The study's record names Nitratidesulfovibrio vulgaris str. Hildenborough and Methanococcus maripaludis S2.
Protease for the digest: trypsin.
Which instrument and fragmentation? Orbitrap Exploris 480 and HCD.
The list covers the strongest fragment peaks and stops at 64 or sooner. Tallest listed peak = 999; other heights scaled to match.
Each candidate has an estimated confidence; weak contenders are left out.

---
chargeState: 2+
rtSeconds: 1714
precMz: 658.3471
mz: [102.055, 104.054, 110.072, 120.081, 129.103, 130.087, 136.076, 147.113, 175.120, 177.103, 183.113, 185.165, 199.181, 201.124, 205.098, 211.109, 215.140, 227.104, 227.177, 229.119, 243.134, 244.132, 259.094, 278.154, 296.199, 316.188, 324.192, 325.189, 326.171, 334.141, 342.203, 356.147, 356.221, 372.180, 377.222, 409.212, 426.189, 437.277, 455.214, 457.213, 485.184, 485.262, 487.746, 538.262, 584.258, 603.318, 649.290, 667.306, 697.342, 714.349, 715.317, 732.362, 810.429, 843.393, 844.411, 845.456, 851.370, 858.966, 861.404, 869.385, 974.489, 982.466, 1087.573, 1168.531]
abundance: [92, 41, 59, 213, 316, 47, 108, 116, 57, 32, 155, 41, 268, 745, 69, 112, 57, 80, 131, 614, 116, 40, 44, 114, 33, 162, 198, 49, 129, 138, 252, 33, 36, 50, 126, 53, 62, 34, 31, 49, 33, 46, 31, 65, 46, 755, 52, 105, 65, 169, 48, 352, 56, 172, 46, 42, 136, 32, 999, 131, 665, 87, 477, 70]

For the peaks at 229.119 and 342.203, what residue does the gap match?
With a residue mass of 113.084, leucine or isoleucine (L/I) matches the gap of 113.084.

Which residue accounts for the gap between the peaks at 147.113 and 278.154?
The gap comes to 131.041. The residue that fits is methionine (M), residue mass 131.040.

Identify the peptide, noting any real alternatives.
EVLLEEPEVMK (confidence 0.99)

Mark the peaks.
{"147.113": "y1", "278.154": "y2", "377.222": "y3", "603.318": "y5", "732.362": "y6", "861.404": "y7", "974.489": "y8", "487.746": "y8²⁺", "1087.573": "y9", "229.119": "b2", "342.203": "b3", "810.429": "b7", "129.103": "y1-H2O", "130.087": "y1-NH3", "714.349": "y6-H2O", "843.393": "y7-H2O", "211.109": "b2-H2O", "324.192": "b3-H2O", "437.277": "b4-H2O", "102.055": "a1", "201.124": "a2", "199.181": "int LL-CO", "215.140": "int LE-CO", "227.104": "int EP", "227.177": "int LL", "243.134": "int LE", "259.094": "int EE", "326.171": "int PEV", "356.147": "int EEP", "356.221": "int LLE", "372.180": "int LEE", "455.214": "int EPEV", "457.213": "int PEVM", "485.262": "int LLEE", "104.054": "Imm-M"}